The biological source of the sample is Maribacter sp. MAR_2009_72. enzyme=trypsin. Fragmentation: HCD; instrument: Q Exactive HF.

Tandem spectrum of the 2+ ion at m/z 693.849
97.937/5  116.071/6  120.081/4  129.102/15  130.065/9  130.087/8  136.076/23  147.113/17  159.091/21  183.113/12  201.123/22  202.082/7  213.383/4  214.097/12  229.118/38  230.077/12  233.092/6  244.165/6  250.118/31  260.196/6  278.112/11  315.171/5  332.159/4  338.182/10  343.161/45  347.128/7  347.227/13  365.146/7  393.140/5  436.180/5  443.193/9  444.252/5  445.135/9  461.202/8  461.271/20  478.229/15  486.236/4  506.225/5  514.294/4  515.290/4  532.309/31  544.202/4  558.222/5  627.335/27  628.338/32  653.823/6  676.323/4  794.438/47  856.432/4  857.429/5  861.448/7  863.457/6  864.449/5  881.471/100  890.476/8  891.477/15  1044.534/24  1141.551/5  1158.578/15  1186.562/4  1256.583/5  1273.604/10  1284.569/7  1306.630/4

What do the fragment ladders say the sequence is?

The precursor at m/z 693.849, charge 2+, has a neutral mass of 1385.683 Da.

y ions, from the C-terminus, starting at water plus a proton (19.018):
y1 147.113: +128.095 = K
y2 260.196: +113.083 = L/I
y3 347.227: +87.031 = S
y4 461.271: +114.044 = N
y5 532.309: +71.038 = A
y7 794.438: +262.129 = a gap that may be V + Y (this step gives no order)
y8 881.471: +87.033 = S
y9 1044.534: +163.063 = Y
y10 1158.578: +114.044 = N
y11 1273.604: +115.026 = D
How far from the last y ion to MH+? 113.09 = L/I

Here is the b series, read from the N-terminus and starting from a proton (1.007):
b2 229.118: +228.111 = a gap that may be D + L/I, or E + V, or M + P (this step gives no order)
b3 343.161: +114.043 = N
b4 506.225: +163.064 = Y

These steps get as far as LDNYS[gap 262.129]ANSLK, leaving the gaps open. Read L as L or I.

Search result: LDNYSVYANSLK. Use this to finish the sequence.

262.129: VY, 262.132 by calculation
Total: 1385.683 Da calculated, 1385.683 Da from the precursor.

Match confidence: 99%
What each peak is: 129.102 -> y1-H2O | 130.087 -> y1-NH3 | 136.076 -> imm(Y) | 147.113 -> y1 | 201.123 -> a2 | 202.082 -> internal NS | 229.118 -> b2 | 230.077 -> internal DN | 250.118 -> internal NY-CO | 260.196 -> y2 | 278.112 -> internal NY | 343.161 -> b3 | 347.227 -> y3 | 365.146 -> internal NYS | 393.140 -> internal DNY | 436.180 -> internal YANS | 461.271 -> y4 | 478.229 -> a4 | 506.225 -> b4 | 514.294 -> y5-H2O | 532.309 -> y5 | 794.438 -> y7 | 863.457 -> y8-H2O | 864.449 -> y8-NH3 | 881.471 -> y8 | 1044.534 -> y9 | 1141.551 -> y10-NH3 | 1158.578 -> y10 | 1256.583 -> y11-NH3 | 1273.604 -> y11